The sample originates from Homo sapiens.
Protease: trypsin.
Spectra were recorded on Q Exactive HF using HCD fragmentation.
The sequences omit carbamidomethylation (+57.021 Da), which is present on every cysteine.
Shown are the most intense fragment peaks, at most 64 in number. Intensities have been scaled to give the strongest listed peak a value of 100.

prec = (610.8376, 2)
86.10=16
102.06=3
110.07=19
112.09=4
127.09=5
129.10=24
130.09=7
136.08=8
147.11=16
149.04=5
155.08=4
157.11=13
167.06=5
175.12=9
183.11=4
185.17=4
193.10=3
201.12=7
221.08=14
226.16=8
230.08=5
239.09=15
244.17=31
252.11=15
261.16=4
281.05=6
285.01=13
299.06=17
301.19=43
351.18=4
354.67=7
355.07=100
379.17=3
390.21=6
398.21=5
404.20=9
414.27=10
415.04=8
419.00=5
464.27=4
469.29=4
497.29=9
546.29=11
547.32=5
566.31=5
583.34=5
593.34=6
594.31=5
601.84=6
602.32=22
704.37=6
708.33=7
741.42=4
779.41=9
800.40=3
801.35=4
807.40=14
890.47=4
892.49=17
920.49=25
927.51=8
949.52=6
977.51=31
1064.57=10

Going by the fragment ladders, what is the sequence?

The precursor, m/z 610.8376 with charge state 2+, has neutral mass 1219.661 Da.

y series from the C-terminal end, starting value H2O + H+ (19.018):
y1 147.11: +128.09 = K
y2 244.17: +97.06 = P
y3 301.19: +57.02 = G
y4 414.27: +113.08 = L/I
y? 741.42: +327.15 = a gap (residues unknown)
y? 927.51: +186.09 = W
y? 1064.57: +137.06 = H
Step from the last y ion to MH+: 156.10 = R

The b ions, taken from the N-terminus, build up from a proton (1.007):
b? 708.33: +707.32 = a gap (residues unknown)
b? 807.40: +99.07 = V
b? 920.49: +113.09 = L/I
b? 977.51: +57.02 = G
(MH+ - H2O) less the final b ion: 225.15 = perhaps K + P (order unknown)

Across the two ladders, b 708.33 to the complement of y 741.42: 228.07 = perhaps M + P, or N + N (order unknown)

What the steps support is RHW[228.07 Da]VLGPK; they leave the rest open. Any L could be I.

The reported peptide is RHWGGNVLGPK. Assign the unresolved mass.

GGN weighs 228.086, for the gap of 228.07.
Peptide mass: 1219.657 Da (calculated).

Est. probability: 0.99
Ion assignments:
y3	301.19
y2	244.17
b9	977.51
b8	920.49
y1-H2O	129.10
prec-NH3^2	602.32
imm H	110.07
a8	892.49
imm L/I	86.10
y1	147.11
b7	807.40
y4	414.27
y10	1064.57
a7	779.41
b7^2	404.20
y2-H2O	226.16
y9	927.51
b6	708.33
b6^2	354.67
y1-NH3	130.09
prec-H2O^2	601.84
y8	741.42
imm R-NH3	112.09